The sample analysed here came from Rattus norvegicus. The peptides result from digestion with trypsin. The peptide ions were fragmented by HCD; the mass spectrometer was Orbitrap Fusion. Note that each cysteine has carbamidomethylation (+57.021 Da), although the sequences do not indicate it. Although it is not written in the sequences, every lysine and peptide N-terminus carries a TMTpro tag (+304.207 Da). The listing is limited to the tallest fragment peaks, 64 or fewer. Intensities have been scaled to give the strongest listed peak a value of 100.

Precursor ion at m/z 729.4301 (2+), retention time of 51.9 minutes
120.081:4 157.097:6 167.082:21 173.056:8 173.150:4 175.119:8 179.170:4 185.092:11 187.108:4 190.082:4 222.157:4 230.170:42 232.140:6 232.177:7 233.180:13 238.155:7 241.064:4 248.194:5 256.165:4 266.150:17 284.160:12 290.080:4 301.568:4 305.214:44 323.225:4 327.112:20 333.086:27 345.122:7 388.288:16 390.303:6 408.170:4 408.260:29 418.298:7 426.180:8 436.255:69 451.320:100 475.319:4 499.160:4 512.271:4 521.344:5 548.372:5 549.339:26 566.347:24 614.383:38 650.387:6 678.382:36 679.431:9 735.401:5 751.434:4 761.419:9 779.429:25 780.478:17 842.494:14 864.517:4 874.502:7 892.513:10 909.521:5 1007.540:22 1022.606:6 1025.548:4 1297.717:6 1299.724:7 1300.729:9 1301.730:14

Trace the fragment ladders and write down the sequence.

The precursor ion at m/z 729.4301 carries charge 2+, so its neutral mass is 1456.846 Da.

Beginning at water plus a proton (19.018), read the y ions from the C-terminus:
y1 451.320: +432.302 = K(+304.21)
y2 566.347: +115.027 = D
y3 679.431: +113.084 = L/I
y4 780.478: +101.047 = T
y5 909.521: +129.043 = E
y6 1022.606: +113.085 = L/I
Last y ion to whole peptide (MH+): 435.25 = M with the terminal +304.21

b ladder as read from the N-terminus, with a proton (1.007) as the base:
b1 436.255: +435.248 = M with the terminal +304.21
b2 549.339: +113.084 = L/I
b3 678.382: +129.043 = E
b4 779.429: +101.047 = T
b5 892.513: +113.084 = L/I
b6 1007.540: +115.027 = D
Going from the last b ion to the whole peptide (MH+ minus water): 432.30 = K(+304.21)

With a calculated mass of 1456.846 Da, MLETIDK is the matched peptide. These steps cannot tell L from I.

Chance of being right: 0.99
Fragment matches: 451.320 (y1) | 566.347 (y2) | 679.431 (y3) | 780.478 (y4) | 909.521 (y5) | 1022.606 (y6) | 436.255 (b1) | 549.339 (b2) | 678.382 (b3) | 779.429 (b4) | 892.513 (b5) | 1007.540 (b6) | 761.419 (b4-H2O) | 874.502 (b5-H2O) | 408.260 (a1) | 521.344 (a2) | 650.387 (a3) | 751.434 (a4) | 864.517 (a5) | 305.214 (whole tag)